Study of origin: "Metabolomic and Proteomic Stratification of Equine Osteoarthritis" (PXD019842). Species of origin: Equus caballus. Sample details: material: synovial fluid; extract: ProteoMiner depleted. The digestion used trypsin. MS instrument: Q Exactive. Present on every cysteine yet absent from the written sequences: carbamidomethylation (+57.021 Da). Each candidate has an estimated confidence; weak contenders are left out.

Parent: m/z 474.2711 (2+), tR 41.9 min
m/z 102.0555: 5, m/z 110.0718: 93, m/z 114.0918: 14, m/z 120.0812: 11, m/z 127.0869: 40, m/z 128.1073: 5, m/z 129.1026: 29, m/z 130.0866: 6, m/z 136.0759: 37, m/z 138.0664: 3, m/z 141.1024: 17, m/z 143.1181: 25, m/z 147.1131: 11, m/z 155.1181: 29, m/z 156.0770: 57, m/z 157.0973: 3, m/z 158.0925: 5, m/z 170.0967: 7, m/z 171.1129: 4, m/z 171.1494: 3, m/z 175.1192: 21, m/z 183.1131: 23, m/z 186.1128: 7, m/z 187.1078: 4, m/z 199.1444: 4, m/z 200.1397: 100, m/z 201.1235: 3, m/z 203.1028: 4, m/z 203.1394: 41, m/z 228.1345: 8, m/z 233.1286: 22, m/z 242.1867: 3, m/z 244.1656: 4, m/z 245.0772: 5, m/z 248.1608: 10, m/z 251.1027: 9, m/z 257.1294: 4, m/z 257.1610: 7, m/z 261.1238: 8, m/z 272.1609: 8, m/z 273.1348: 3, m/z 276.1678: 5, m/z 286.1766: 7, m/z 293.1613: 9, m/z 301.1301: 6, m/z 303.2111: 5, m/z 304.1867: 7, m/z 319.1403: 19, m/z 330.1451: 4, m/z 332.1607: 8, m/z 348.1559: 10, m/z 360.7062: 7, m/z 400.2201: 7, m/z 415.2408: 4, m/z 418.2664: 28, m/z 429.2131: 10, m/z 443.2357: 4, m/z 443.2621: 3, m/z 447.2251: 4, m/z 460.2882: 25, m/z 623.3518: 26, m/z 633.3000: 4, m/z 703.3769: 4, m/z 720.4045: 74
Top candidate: NIPYSVVR
Conf.: confident, 98%
Elemental formula: C43H70N12O12
Precursor error: +4.3 ppm
Share of listed intensity explained: 35%
Bond coverage: 4 of 7
Protein match: Complement C5 (C5, A0A9L0RMF3)
Protein positions: 828-835
Organism: Equus caballus
Residues whose order the peaks leave open: N1-I2, S5-V7
Annotation:
m/z 102.0555: 5 (n/a), m/z 110.0718: 93 (n/a), m/z 114.0918: 14 (n/a), m/z 120.0812: 11 (n/a), m/z 127.0869: 40 (n/a), m/z 128.1073: 5 (n/a), m/z 129.1026: 29 (n/a), m/z 130.0866: 6 (n/a), m/z 136.0759: 37 (immonium Y), m/z 138.0664: 3 (n/a), m/z 141.1024: 17 (n/a), m/z 143.1181: 25 (n/a), m/z 147.1131: 11 (n/a), m/z 155.1181: 29 (n/a), m/z 156.0770: 57 (n/a), m/z 157.0973: 3 (n/a), m/z 158.0925: 5 (y1-17), m/z 170.0967: 7 (n/a), m/z 171.1129: 4 (n/a), m/z 171.1494: 3 (n/a), m/z 175.1192: 21 (y1), m/z 183.1131: 23 (n/a), m/z 186.1128: 7 (n/a), m/z 187.1078: 4 (n/a), m/z 199.1444: 4 (n/a), m/z 200.1397: 100 (a2), m/z 201.1235: 3 (n/a), m/z 203.1028: 4 (n/a), m/z 203.1394: 41 (n/a), m/z 228.1345: 8 (b2), m/z 233.1286: 22 (n/a), m/z 242.1867: 3 (n/a), m/z 244.1656: 4 (n/a), m/z 245.0772: 5 (n/a), m/z 248.1608: 10 (n/a), m/z 251.1027: 9 (n/a), m/z 257.1294: 4 (n/a), m/z 257.1610: 7 (y2-17), m/z 261.1238: 8 (n/a), m/z 272.1609: 8 (n/a), m/z 273.1348: 3 (n/a), m/z 276.1678: 5 (n/a), m/z 286.1766: 7 (int. SVV), m/z 293.1613: 9 (n/a), m/z 301.1301: 6 (n/a), m/z 303.2111: 5 (n/a), m/z 304.1867: 7 (n/a), m/z 319.1403: 19 (n/a), m/z 330.1451: 4 (int. PYS-18), m/z 332.1607: 8 (n/a), m/z 348.1559: 10 (int. PYS), m/z 360.7062: 7 (y6^2), m/z 400.2201: 7 (n/a), m/z 415.2408: 4 (n/a), m/z 418.2664: 28 (n/a), m/z 429.2131: 10 (n/a), m/z 443.2357: 4 (n/a), m/z 443.2621: 3 (y4-17), m/z 447.2251: 4 (int. PYSV), m/z 460.2882: 25 (y4), m/z 623.3518: 26 (y5), m/z 633.3000: 4 (n/a), m/z 703.3769: 4 (y6-17), m/z 720.4045: 74 (y6)